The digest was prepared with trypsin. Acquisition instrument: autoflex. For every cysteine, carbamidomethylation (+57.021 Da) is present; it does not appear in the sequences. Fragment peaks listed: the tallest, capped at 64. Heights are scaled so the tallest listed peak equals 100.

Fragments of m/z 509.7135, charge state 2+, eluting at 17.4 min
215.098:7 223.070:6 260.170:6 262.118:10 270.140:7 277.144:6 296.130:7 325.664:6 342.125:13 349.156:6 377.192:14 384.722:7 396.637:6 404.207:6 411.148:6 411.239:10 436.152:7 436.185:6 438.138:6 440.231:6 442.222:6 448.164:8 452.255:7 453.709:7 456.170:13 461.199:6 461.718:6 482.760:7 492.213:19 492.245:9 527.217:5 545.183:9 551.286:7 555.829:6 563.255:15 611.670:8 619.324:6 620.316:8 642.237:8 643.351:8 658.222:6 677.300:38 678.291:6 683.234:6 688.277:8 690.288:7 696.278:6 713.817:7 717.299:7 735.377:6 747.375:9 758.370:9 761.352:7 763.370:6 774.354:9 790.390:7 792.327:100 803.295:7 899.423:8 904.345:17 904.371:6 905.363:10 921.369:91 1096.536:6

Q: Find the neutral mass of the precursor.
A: 1017.412 Da, where the mass equals 2 times (m/z − 1.00728).

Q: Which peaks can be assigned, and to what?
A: 342.13 b3 | 377.19 y3 | 456.17 b4 | 492.21 y4 | 527.22 b5 | 563.26 y5 | 642.24 b6 | 677.30 y6 | 792.33 y7 | 904.35 y8-NH3 | 921.37 y8

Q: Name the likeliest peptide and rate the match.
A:
1. PEDNADMAR - 99%

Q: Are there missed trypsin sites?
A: Zero missed sites.

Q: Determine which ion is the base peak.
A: mz=792.327; ion=y7; description=the last 7 residues (DNADMAR), charge 1+

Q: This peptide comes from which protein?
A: Bifunctional purine biosynthesis protein ATIC (ATIC, P31939), residues 82 to 90.

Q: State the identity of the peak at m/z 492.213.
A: The peak at m/z 492.213 is the ion y4, which here means the last 4 residues (DMAR), charge 1+.